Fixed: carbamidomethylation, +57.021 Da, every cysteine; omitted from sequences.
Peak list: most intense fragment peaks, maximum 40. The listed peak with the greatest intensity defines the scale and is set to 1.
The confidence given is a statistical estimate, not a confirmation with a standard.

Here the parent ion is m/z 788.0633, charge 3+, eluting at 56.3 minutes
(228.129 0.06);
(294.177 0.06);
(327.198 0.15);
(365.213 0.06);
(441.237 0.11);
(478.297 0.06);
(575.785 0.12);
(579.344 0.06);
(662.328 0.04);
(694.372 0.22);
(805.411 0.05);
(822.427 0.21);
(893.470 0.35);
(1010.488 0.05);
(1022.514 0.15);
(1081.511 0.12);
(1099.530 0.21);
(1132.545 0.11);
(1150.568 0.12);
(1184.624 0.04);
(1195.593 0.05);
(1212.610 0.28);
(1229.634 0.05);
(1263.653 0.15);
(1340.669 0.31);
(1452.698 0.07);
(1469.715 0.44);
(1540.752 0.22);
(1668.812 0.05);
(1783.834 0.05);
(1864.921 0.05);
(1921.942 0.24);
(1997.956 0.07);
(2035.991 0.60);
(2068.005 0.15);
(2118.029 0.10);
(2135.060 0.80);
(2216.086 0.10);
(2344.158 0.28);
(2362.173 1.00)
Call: NIVNGADKESALQEAQDTLAFK (99%)
Mods: none | Formula: C101H164N28O37 | Calculated mass: 2361.1812 Da | Error: -5.6 ppm | Matched intensity: 94% | Bonds covered: 15 of 21 | Neutral mass: 2361.168 Da | Termini: one end was not made by the enzyme
Peak annotations:
(228.129 0.06) = b2;
(294.177 0.06) = y2;
(327.198 0.15) = b3;
(365.213 0.06) = y3;
(441.237 0.11) = b4;
(478.297 0.06) = y4;
(575.785 0.12) = y10^2;
(579.344 0.06) = y5;
(662.328 0.04) = b13-17^2;
(694.372 0.22) = y6;
(805.411 0.05) = y7-17;
(822.427 0.21) = y7;
(893.470 0.35) = y8;
(1010.488 0.05) = b10-18;
(1022.514 0.15) = y9;
(1081.511 0.12) = b11-18;
(1099.530 0.21) = b11;
(1132.545 0.11) = y10-18;
(1150.568 0.12) = y10;
(1184.624 0.04) = a12;
(1195.593 0.05) = b12-17;
(1212.610 0.28) = b12;
(1229.634 0.05) = ?;
(1263.653 0.15) = y11;
(1340.669 0.31) = b13;
(1452.698 0.07) = b14-17;
(1469.715 0.44) = b14;
(1540.752 0.22) = b15;
(1668.812 0.05) = b16;
(1783.834 0.05) = b17;
(1864.921 0.05) = y17;
(1921.942 0.24) = y18;
(1997.956 0.07) = b19;
(2035.991 0.60) = y19;
(2068.005 0.15) = ?;
(2118.029 0.10) = y20-17;
(2135.060 0.80) = y20;
(2216.086 0.10) = b21;
(2344.158 0.28) = ?;
(2362.173 1.00) = parent

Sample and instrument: Protease for the digest: trypsin.